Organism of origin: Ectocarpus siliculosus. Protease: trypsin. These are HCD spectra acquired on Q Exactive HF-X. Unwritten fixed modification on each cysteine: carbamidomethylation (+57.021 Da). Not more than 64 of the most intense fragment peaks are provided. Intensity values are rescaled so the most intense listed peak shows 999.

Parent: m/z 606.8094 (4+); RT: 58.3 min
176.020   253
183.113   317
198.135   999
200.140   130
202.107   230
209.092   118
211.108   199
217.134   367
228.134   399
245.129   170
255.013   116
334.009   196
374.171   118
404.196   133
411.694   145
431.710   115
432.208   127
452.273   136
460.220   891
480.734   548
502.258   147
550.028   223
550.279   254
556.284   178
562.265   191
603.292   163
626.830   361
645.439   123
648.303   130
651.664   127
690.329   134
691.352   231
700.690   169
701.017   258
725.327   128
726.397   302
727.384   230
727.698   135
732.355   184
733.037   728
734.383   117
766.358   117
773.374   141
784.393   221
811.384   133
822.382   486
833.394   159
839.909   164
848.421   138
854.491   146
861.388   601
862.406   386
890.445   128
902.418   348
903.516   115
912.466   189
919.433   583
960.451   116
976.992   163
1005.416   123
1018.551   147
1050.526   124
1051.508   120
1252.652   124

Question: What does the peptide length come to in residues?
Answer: Residue count: 19.

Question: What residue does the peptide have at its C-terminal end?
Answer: That is lysine (K).

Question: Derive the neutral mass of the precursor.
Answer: 2423.208 Da, which is the difference m/z − 1.00728 multiplied by 4.

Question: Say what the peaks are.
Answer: 645.439 y5; 452.273 y7^2; 1018.551 y8; 1252.652 y10; 626.830 y10^2; 691.352 y11^2; 784.393 y12^2; 848.421 y13^2; 912.466 y14^2; 976.992 y15^2; 651.664 y15^3; 1050.526 y16^2; 700.690 y16^3; 733.037 y17^3; 550.028 y17^4; 228.134 b2; 839.909 y13-17^2; 211.108 b2-17; 200.140 a2; 374.171 int PFE; 550.279 y17^4 isotope

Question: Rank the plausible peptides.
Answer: INPFEKQWESFDEETKLRK 99%